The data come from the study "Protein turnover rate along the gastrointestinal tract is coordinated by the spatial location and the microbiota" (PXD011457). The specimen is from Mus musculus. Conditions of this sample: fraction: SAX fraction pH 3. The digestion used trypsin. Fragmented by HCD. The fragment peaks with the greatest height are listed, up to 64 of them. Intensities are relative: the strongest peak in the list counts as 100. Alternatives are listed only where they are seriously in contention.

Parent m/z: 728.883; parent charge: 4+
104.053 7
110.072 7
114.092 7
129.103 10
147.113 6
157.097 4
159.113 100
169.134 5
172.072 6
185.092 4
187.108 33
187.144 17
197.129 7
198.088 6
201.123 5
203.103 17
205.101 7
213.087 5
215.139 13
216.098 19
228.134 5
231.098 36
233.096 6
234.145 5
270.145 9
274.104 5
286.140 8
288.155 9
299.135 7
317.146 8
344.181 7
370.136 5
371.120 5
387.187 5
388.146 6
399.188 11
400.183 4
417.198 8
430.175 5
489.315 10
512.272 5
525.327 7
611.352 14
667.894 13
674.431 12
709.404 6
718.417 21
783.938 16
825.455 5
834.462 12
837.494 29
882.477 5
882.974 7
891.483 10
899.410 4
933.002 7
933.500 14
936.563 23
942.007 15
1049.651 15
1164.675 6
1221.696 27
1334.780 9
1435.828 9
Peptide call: SVTELNGDTITNTMTLGDIVYK[Carbamidomethyl]RVSK
Confidence: 0.90
Modified residues: carbamidomethylation on K22
Formula: C124H210N34O44S
Monoisotopic mass: 2911.4961 Da
Bond coverage: 18 of 25
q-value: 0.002
Protein match: Fatty acid-binding protein, liver (Fabp1, P12710)
Location: 100-125
Neutral mass: 2911.503 Da
Ions assigned: {"104.053": "immonium M", "129.103": "y1-H2O", "147.113": "y1", "159.113": "a2", "172.072": "internal NG", "187.108": "b2", "187.144": "internal TI-CO", "197.129": "internal TI-H2O", "198.088": "internal TN-H2O", "201.123": "internal VT", "203.103": "internal TE-CO", "205.101": "internal TM-CO", "213.087": "internal TE-H2O", "215.139": "internal TI", "216.098": "internal TN", "228.134": "internal LN", "231.098": "internal TE", "233.096": "internal TM", "234.145": "y2", "270.145": "b3-H2O", "274.104": "internal GDT", "286.140": "internal LGD", "288.155": "b3", "299.135": "internal TNT-H2O", "317.146": "internal TNT", "344.181": "internal TEL", "387.187": "internal GDTI", "388.146": "internal NGDT", "399.188": "b4-H2O", "400.183": "internal LNGD", "417.198": "b4", "489.315": "y4", "512.272": "b5-H2O", "525.327": "y8++", "611.352": "y10++", "667.894": "y11++", "674.431": "y5", "718.417": "y12++", "783.938": "y13++", "825.455": "y14-H2O++", "834.462": "y14++", "837.494": "y6", "882.477": "y15-H2O++", "882.974": "y15-NH3++", "891.483": "y15++", "899.410": "b9-H2O", "933.002": "y16-H2O++", "933.500": "y16-NH3++", "936.563": "y7", "942.007": "y16++", "1049.651": "y8", "1164.675": "y9", "1221.696": "y10", "1334.780": "y11", "1435.828": "y12"}